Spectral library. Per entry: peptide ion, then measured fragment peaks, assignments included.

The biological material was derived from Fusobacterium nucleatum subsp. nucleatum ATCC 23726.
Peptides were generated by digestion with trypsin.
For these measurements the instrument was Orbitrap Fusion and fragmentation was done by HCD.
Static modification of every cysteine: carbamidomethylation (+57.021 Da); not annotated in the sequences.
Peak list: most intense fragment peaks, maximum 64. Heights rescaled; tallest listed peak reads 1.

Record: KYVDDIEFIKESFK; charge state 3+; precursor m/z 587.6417
147.113=0.09 "y1+"
157.134=0.04
169.133=0.04
173.450=0.09
175.119=0.06
185.129=0.03
197.129=0.06
201.124=0.03
204.135=0.05
214.156=0.05
221.129=0.73
233.166=0.06
235.145=0.11
243.138=0.03
247.144=0.05
249.124=0.67
261.161=0.04
263.142=0.03
288.205=0.06
330.132=0.08
362.209=0.21
371.218=0.19
372.212=0.03
381.214=0.07 "y3+"
406.739=0.03
415.222=0.03
422.243=0.04
433.247=0.03
454.234=0.03
492.249=0.05 "y4-H2O+"
493.214=0.04
506.261=0.03 "b4+"
510.261=0.10 "y4+"
518.295=0.03
537.273=0.05
545.307=0.08
578.292=0.03
581.965=0.03 "p-NH3+++"
604.269=0.05 "b5-NH3+"
605.305=0.03
608.306=0.10
620.318=0.04
621.292=0.13 "b5+"
638.352=0.19 "y5+"
644.371=0.05
719.353=0.03
721.378=0.04
724.407=0.05
725.394=0.03
734.377=0.08 "b6+"
736.361=0.03
741.429=1.00
751.438=0.11 "y6+"
752.428=0.07
812.467=0.66
863.419=0.07 "b7+"
898.508=0.12 "y7+"
925.551=0.53
1009.533=0.03 "y8-H2O+"
1010.500=0.05 "b8+"
1027.550=0.11 "y8+"
1370.682=0.05 "y11+"
1371.689=0.05 "y11+ isotope"
1372.660=0.03
ID confidence: confident, 99%

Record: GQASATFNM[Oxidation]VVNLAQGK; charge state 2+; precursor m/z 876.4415
147.113=0.07 "y1+"
159.076=0.11 "int. AS"
169.061=0.29 "b2-NH3+"
173.432=0.08
186.088=1.00 "b2+"
186.124=0.09 "y2-H2O+"
200.103=0.07 "int. QA"
204.135=0.52 "y2+"
212.104=0.19
228.135=0.08 "int. NL"
240.099=0.07 "b3-NH3+"
242.115=0.11
257.125=0.45 "b3+"
262.087=0.09 "int. NM[Oxidation]"
281.125=0.08
299.140=0.08
309.120=0.23
313.155=0.12
314.182=0.22 "y3-H2O+"
315.169=0.30 "y3-NH3+"
326.148=0.15 "b4-H2O+"
327.134=0.08 "b4-NH3+"
328.150=0.08
331.163=0.07 "int. ASAT"
332.193=0.41 "y3+"
344.157=0.11 "b4+"
352.164=0.07
356.148=0.15
361.161=0.10
368.195=0.08
380.159=0.11
397.185=0.10 "b5-H2O+"
403.231=0.69 "y4+"
409.162=0.11
415.196=0.08 "b5+"
460.224=0.13 "int. NM[Oxidation]VV"
463.199=0.09
498.237=0.08 "b6-H2O+"
510.211=0.08
514.309=0.10
516.312=0.29 "y5+"
517.306=0.07
574.260=0.09
613.330=0.12 "y6-NH3+"
630.358=0.82 "y6+"
645.300=0.07 "b7-H2O+"
677.366=0.10
687.348=0.09
729.425=0.63 "y7+"
806.411=0.11
828.491=0.34 "y8+"
911.527=0.17 "y9-CH4SO+"
975.521=0.17 "y9+"
1006.469=0.07
1022.485=0.10
1025.567=0.29
1089.566=0.29 "y10+"
1137.517=0.13
1172.635=0.22 "y11-CH4SO+"
1236.629=0.17 "y11+"
1273.679=0.22
1284.577=0.20
1337.677=0.17 "y12+"
1344.710=0.09
ID confidence: confident, 99%